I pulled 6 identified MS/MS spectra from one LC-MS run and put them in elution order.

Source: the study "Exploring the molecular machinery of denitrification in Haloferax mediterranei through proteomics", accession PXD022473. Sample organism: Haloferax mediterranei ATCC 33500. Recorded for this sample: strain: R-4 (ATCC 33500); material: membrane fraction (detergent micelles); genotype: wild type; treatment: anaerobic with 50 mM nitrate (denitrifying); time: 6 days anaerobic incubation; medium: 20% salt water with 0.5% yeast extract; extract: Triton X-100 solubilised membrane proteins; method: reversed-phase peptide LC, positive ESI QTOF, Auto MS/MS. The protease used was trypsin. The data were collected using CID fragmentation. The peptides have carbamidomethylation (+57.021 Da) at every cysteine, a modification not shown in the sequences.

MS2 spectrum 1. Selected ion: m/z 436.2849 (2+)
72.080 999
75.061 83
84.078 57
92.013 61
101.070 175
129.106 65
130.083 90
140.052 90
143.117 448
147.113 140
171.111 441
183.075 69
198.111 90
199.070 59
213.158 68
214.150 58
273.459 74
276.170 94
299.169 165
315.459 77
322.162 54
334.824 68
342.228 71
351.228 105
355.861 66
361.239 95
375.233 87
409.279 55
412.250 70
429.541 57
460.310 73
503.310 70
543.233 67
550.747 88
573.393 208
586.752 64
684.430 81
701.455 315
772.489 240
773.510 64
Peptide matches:
* VAQIVLTK | almost certain
Formula: C40H74N10O11 | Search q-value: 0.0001 | Order not fixed by the main ion series: L6-T7
Assigned peaks:
72.080: imm(V)
143.117: a_2
171.111: b_2
701.455: y_6
772.489: y_7
573.393: y_5
101.070: imm(Q)
299.169: b_3
147.113: y_1
351.228: y_6 2+
361.239: y_3
130.083: y_1-NH3
684.430: y_6-NH3
460.310: y_4
342.228: y_6-H2O 2+
412.250: b_4
213.158: int. IV

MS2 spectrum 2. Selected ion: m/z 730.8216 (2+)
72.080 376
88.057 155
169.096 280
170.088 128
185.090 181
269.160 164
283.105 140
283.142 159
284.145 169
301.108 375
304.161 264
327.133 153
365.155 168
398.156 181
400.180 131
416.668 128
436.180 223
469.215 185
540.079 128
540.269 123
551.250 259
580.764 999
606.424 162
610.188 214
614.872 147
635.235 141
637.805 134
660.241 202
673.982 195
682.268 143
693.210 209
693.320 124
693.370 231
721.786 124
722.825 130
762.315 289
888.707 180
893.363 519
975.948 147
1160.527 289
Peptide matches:
* DANPAVMDDLDER | highly likely
Formula: C58H93N17O25S | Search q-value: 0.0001 | Order not fixed by the main ion series: D1-N3, P4-V6, D8-D11, E12-R13
Assigned peaks:
580.764: y_10 2+
893.363: y_7
72.080: imm(V)
1160.527: y_10
762.315: y_6
304.161: y_2
551.250: b_6-NH3
283.105: b_3-H2O

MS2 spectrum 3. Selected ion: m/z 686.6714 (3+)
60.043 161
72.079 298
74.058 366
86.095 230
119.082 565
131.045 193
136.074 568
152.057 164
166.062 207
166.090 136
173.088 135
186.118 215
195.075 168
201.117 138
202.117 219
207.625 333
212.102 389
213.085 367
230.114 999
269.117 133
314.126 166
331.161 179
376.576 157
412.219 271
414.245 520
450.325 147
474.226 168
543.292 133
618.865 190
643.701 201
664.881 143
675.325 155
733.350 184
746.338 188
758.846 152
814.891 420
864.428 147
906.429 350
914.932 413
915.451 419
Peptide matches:
* TQTVYSGHTTYYLEPAAR | highly likely
Formula: C92H136N24O30 | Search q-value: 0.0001 | Order not fixed by the main ion series: T1-Q2, S6-L13, P15-R18
Assigned peaks:
230.114: b_2
136.074: imm(Y)
414.245: y_4
814.891: y_14 2+
914.932: y_16 2+
212.102: b_2-H2O
213.085: b_2-NH3
906.429: y_16-NH3 2+
207.625: y_4 2+
72.079: imm(V)
412.219: b_4-H2O
86.095: imm(L/I)
202.117: a_2
733.350: y_13 2+
331.161: b_3
60.043: imm(S)
864.428: y_15 2+
543.292: y_5

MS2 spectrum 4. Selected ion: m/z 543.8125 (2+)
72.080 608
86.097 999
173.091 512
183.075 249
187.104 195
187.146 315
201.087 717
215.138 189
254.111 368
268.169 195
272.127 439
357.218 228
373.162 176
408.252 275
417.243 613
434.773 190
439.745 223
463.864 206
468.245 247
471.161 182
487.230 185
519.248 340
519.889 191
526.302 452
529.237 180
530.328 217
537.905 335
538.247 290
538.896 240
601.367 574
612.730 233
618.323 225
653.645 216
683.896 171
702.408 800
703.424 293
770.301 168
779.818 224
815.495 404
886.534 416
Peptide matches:
* EAALTALLER | almost certain
Formula: C47H83N13O16 | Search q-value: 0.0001 | Order not fixed by the main ion series: E1-A2, L8-R10
Assigned peaks:
86.097: imm(L/I)
702.408: y_6
201.087: b_2
417.243: y_3
601.367: y_5
173.091: a_2
272.127: b_3
886.534: y_8
815.495: y_7
254.111: b_3-H2O
408.252: y_7 2+
183.075: b_2-H2O
468.245: b_5-H2O
530.328: y_4
434.773: y_8-H2O 2+
215.138: int. LT

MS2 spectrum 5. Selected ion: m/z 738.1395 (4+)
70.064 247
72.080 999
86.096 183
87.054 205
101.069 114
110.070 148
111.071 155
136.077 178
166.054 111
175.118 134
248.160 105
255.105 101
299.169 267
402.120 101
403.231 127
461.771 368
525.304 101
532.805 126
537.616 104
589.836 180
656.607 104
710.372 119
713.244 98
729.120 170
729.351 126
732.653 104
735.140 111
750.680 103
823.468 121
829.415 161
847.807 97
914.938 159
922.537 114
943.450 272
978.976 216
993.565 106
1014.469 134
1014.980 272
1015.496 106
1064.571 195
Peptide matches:
* LANPNLTVVAAGGDGDGYSIGAGHFIHAVR | highly likely
Formula: C130H201N39O40 | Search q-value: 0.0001 | Order not fixed by the main ion series: L1-N3, P4-V8, G13-I20, G21-V29
Assigned peaks:
72.080: imm(V)
943.450: y_19 2+
299.169: b_3
70.064: imm(P)
978.976: y_20 2+
87.054: imm(N)
1064.571: y_10
86.096: imm(L/I)
136.077: imm(Y)
914.938: y_18 2+
110.070: imm(H)
175.118: y_1
1014.469: y_21 2+
823.468: b_8
922.537: b_9
993.565: b_10
525.304: int. PNLTV

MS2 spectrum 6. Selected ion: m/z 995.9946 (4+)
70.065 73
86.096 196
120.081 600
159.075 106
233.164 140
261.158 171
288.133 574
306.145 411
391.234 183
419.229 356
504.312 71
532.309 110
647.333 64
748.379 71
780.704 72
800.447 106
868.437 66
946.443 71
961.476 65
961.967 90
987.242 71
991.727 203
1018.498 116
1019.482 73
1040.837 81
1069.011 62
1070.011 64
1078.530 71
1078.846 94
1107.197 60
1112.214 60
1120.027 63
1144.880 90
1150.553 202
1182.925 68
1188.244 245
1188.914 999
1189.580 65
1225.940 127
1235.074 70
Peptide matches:
* ASFLLDTLSVVHETETTTNGEGEEVETYKPGTLGVEK | highly likely
Formula: C173H274N42O65 | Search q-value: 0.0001 | Order not fixed by the main ion series: A1-S2, S9-T17, G20-E21, G22-K29, P30-K37
Assigned peaks:
120.081: imm(F)
288.133: b_3-H2O
306.145: b_3
419.229: b_4
1188.244: y_33 3+
991.727: precursor-NH3 4+
1150.553: y_32 3+
86.096: imm(L/I)
391.234: a_4
261.158: int. FL
233.164: int. FL-CO
1225.940: y_34 3+
1018.498: y_19 2+
532.309: b_5
800.447: y_8
159.075: b_2
1040.837: y_29 3+
70.065: imm(P)
748.379: b_7
1078.530: y_30 3+
868.437: y_16 2+
961.476: y_18 2+
647.333: b_6
1069.011: y_20 2+
1112.214: y_31 3+